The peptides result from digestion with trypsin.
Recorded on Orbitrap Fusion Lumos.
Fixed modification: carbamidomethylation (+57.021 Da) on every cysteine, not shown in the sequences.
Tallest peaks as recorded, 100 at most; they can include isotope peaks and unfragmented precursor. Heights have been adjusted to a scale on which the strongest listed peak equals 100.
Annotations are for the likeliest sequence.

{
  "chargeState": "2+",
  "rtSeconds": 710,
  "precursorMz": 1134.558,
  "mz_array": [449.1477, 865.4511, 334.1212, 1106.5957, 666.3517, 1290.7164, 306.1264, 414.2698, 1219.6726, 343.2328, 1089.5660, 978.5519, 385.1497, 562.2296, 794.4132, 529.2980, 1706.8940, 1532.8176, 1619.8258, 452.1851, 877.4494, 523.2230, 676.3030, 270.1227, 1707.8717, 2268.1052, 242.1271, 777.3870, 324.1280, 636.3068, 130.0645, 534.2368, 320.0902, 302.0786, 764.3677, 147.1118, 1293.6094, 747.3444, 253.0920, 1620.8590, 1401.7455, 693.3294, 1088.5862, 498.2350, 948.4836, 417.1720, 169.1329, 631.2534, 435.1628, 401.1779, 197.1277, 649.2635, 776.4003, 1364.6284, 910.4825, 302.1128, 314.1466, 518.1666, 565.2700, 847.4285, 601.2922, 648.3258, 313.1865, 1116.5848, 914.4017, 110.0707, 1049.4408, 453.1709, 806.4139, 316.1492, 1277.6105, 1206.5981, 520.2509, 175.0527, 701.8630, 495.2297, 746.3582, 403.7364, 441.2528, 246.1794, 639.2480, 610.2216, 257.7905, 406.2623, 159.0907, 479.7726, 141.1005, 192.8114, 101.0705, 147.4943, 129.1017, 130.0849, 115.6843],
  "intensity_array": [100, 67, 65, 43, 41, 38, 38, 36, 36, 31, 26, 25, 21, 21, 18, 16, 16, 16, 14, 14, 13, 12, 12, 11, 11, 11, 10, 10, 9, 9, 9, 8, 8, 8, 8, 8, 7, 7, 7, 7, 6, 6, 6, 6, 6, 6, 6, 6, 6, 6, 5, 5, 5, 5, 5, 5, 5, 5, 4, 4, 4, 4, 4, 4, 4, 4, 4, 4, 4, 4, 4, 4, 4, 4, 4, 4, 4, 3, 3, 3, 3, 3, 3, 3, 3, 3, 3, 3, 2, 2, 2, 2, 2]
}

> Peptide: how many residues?
20 residues.

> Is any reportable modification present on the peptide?
Yes, this peptide has oxidation on M1.

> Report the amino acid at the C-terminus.
Residue: lysine (K).

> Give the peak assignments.
147.11 y1, 246.18 y2, 343.23 y3, 414.27 y4, 529.30 y5, 666.35 y6, 794.41 y7, 865.45 y8, 1106.60 y10, 1219.67 y11, 1290.72 y12, 1532.82 y14, 1619.83 y15, 1706.89 y16, 910.48 y17^2+, 334.12 b2, 449.15 b3, 562.23 b4, 649.26 b5, 1049.44 b9, 129.10 y1-18, 130.08 y1-17, 776.40 y7-18, 777.39 y7-17, 847.43 y8-18, 1088.59 y10-18, 1089.57 y10-17, 1401.75 y13-17, 270.12 b2-64, 385.15 b3-64, 498.24 b4-64, 631.25 b5-18, 914.40 b8-64, 306.13 a2, 534.24 a4, 2268.11 prec, 169.13 internal PV-28, 197.13 internal PV, 253.09 internal HD, 302.11 internal WD, 313.19 internal QAI, 314.15 internal NQA, 316.15 internal DLS, 324.13 internal HDA, 401.18 internal SNQA, 417.17 internal SSNQ, 452.19 internal AQHD, 101.07 Imm-Q, 110.07 Imm-H, 159.09 Imm-W

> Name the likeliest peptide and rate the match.
M(ox)WDLSSNQAIQIAQHDAPVK (almost certain)

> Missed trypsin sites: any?
There are none.

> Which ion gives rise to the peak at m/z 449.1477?
m/z 449.1477 is assigned as b3, that is, the first 3 residues (MWD), charge 1+.